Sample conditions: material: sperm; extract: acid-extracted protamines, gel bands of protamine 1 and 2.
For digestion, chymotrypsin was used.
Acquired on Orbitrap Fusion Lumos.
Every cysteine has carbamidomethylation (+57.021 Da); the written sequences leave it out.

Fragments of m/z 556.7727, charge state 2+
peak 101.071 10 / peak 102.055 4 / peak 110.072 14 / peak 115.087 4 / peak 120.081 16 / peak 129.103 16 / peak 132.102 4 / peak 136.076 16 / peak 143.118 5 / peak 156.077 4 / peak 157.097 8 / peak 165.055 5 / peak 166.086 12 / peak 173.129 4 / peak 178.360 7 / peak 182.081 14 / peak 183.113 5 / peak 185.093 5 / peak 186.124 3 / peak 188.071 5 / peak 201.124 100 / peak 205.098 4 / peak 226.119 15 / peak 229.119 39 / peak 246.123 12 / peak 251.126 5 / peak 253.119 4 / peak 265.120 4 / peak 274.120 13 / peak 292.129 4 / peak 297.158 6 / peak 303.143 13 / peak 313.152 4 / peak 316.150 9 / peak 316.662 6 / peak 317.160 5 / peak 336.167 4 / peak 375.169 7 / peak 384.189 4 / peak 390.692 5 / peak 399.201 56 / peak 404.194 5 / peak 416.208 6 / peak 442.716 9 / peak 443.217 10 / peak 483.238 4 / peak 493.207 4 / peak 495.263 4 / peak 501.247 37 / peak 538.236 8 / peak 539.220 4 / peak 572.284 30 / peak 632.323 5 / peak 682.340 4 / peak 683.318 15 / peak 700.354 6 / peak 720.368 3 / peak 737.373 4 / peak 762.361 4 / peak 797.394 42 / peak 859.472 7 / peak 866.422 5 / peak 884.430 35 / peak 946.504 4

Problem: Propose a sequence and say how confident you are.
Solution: DISPQAPTHF 0.99

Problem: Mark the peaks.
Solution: 101.071 (immonium Q); 110.072 (immonium H); 120.081 (immonium F); 157.097 (SP-CO internal); 166.086 (y1); 185.093 (SP internal); 201.124 (a2); 226.119 (PQ internal); 229.119 (b2); 297.158 (PQA internal); 303.143 (y2); 313.152 (SPQ internal); 316.150 (b3); 336.167 (PTH internal); 384.189 (SPQA internal); 390.692 (y7-NH3++); 399.201 (y7++); 404.194 (y3); 442.716 (y8++); 443.217 (y8++ M+1); 483.238 (y4-H2O); 501.247 (y4); 572.284 (y5); 683.318 (y6-NH3); 797.394 (y7); 866.422 (y8-H2O); 884.430 (y8)

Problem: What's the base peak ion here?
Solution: Identity of m/z 201.124: a2 - the first 2 residues (DI), charge 1+, minus CO.